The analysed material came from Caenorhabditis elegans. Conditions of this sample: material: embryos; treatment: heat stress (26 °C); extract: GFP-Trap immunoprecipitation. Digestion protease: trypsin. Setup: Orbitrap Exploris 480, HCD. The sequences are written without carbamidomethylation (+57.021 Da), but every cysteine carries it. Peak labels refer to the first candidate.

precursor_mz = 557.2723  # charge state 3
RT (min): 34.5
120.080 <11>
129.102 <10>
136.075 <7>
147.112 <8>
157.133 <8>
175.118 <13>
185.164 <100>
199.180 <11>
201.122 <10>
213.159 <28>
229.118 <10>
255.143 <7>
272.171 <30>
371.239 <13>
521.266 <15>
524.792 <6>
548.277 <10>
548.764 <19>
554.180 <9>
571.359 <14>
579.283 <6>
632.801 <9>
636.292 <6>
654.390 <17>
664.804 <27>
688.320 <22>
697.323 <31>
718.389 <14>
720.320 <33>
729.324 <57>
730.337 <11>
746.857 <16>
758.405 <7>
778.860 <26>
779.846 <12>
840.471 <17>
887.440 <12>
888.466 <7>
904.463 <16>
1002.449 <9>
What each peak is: 175.12 = y1, 272.17 = y2, 371.24 = y3, 571.36 = y5, 718.39 = y6, 904.46 = y7, 521.27 = y8^2+, 636.29 = y10^2+, 664.80 = y11^2+, 729.32 = y12^2+, 778.86 = y13^2+, 213.16 = b2, 255.14 = y2-NH3, 654.39 = y6-CH4SO, 840.47 = y7-CH4SO, 887.44 = y7-NH3, 632.80 = y11-CH4SO^2+, 697.32 = y12-CH4SO^2+, 720.32 = y12-H2O^2+, 746.86 = y13-CH4SO^2+, 185.16 = a2, 201.12 = internal TV, 229.12 = internal VE
Peptide matches:
  IVEGDDHWM[Oxidation]TVVPR | 0.99
Modifications: oxidation on M9 | Chemical formula: C73H112N20O23S | Error: +1.2 ppm | Share of listed intensity explained: 75% | Bonds covered: 11 of 13 | Protein match: Proteasome component Ecm29 N-terminal domain-containing protein (ecps-1, Q18983) | Location: 601-614 | Organism: Caenorhabditis elegans | Stretches of unproven order: T10-V11